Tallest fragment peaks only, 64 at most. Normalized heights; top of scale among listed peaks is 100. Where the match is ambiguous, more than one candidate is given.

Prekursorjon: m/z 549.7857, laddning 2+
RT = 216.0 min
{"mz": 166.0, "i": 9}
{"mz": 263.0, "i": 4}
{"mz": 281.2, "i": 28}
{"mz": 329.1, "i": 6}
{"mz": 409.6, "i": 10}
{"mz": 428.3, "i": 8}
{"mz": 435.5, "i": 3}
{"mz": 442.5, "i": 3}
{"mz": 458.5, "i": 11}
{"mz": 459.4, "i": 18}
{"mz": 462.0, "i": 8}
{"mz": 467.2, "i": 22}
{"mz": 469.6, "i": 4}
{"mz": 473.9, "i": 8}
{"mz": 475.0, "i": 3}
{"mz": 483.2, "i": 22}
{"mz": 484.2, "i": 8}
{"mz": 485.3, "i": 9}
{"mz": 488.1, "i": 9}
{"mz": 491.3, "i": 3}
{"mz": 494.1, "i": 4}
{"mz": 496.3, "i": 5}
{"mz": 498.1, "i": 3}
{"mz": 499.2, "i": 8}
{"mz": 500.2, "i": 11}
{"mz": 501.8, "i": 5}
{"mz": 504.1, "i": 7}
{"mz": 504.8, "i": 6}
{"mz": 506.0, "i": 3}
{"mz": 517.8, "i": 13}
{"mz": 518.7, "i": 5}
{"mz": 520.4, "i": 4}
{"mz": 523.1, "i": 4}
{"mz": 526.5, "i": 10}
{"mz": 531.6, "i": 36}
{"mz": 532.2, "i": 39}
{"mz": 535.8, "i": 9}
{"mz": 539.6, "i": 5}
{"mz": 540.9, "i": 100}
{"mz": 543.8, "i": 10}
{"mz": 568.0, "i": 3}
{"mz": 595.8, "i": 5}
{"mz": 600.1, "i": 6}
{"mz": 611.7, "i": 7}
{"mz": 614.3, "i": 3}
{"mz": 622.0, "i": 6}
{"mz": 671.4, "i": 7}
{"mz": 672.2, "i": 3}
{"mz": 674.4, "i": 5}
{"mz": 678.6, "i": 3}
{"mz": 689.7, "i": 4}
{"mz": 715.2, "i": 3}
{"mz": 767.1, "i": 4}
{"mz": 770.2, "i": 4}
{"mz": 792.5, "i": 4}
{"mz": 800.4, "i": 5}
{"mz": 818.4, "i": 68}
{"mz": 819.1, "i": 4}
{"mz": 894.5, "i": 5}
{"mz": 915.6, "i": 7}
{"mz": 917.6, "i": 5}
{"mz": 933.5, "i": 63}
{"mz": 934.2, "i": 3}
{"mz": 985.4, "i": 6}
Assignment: (tmt)-VVADGFDF (almost certain, 99%)
Modified residues: a TMT 6/10/11-plex tag on the N-terminus
Explained intensity: 48%
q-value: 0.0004
Species: Rattus norvegicus
Stretches of unproven order: V2-A3, G5-F6
Fragment matches: y1 (166.0) | y2 (281.2) | y4 (485.3) | y7 (770.2) | b1 (329.1) | b3 (499.2) | b4 (614.3) | b6 (818.4) | b7 (933.5) | y2-H2O (263.0) | y4-H2O (467.2) | b6-H2O (800.4) | b7-H2O (915.6) | b2 or y3 (428.3) | p-H2O++ (540.9)

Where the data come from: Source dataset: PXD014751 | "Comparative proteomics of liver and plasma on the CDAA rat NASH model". The analysed material came from Rattus norvegicus. Sample conditions: strain: Han Wistar (RjHan:WI); time: 12 weeks on diet; diet: CDAA and CSAA animals mixed in one TMT plex. Enzyme used for proteolysis: trypsin. Note that the data were acquired on Orbitrap Fusion Lumos with CID fragmentation. Fragment m/z values are accurate only to about 0.5.